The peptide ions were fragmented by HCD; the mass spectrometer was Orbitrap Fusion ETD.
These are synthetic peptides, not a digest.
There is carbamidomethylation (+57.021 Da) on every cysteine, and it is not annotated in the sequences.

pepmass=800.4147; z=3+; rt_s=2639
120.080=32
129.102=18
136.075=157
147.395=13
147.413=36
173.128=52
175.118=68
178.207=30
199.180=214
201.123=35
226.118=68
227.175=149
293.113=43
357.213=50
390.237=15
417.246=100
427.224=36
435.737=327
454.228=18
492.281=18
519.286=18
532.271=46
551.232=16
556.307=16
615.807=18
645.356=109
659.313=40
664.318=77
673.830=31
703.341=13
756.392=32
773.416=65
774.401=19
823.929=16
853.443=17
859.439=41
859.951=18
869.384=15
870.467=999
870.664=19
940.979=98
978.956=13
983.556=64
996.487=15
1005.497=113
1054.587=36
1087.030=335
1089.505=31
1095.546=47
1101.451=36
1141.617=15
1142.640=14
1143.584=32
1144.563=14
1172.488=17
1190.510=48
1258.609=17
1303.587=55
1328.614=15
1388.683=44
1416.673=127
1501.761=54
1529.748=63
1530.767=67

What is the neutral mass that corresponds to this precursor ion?
2398.222 Da, where the mass equals 3 times (m/z − 1.00728).

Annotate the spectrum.
m/z 175.118: y(1) +R
m/z 417.246: y(3) +IE
m/z 532.271: y(4) +D
m/z 645.356: y(5) +L
m/z 773.416: y(6) +Q
m/z 870.467: y(7) +P
m/z 435.737: y(7)(2+)
m/z 983.556: y(8) +L
m/z 492.281: y(8)(2+)
m/z 1054.587: y(9) +A
m/z 1141.617: y(10) +S
m/z 823.929: y(14)(2+)
m/z 859.439: y(15)(2+) +A
m/z 940.979: y(16)(2+) +Y
m/z 1005.497: y(17)(2+) +E
m/z 1087.030: y(18)(2+) +Y
m/z 1143.584: y(19)(2+) +L
m/z 227.175: b(2) +LL
m/z 390.237: b(3) +Y
m/z 519.286: b(4) +E
m/z 1095.546: b(9)
m/z 1258.609: b(10) +Y
m/z 1416.673: b(12) +SA
m/z 1529.748: b(13) +L
m/z 756.392: y(6)-NH3
m/z 853.443: y(7)-NH3
m/z 427.224: y(7)-NH3(2+)
m/z 996.487: y(17)-H2O(2+)
m/z 1328.614: b(11)-NH3
m/z 199.180: a(2)
m/z 1388.683: a(12)
m/z 1501.761: a(13)
m/z 226.118: int(PQ)
m/z 293.113: int(YE)
m/z 454.228: int(PQLD)
m/z 136.075: Imm-Y
m/z 859.951: y(15)(2+)+i
m/z 1142.640: y(10)+i
m/z 1530.767: b(13)+i

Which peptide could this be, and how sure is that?
LLYEYAREGYSALPQLDIER 99%

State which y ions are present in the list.
y1, y3, y4, y5, y6, y7, y8, y9, y10, y14, y15, y16, y17, y18 and y19.

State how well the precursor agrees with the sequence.
Using the theoretical m/z of 800.4129, one obtains an error of +2.2 ppm.

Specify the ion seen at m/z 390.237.
The ion at m/z 390.237 is b(3), corresponding to the first 3 residues (LLY), charge 1+.

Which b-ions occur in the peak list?
b2, b3, b4, b9, b10, b12 and b13.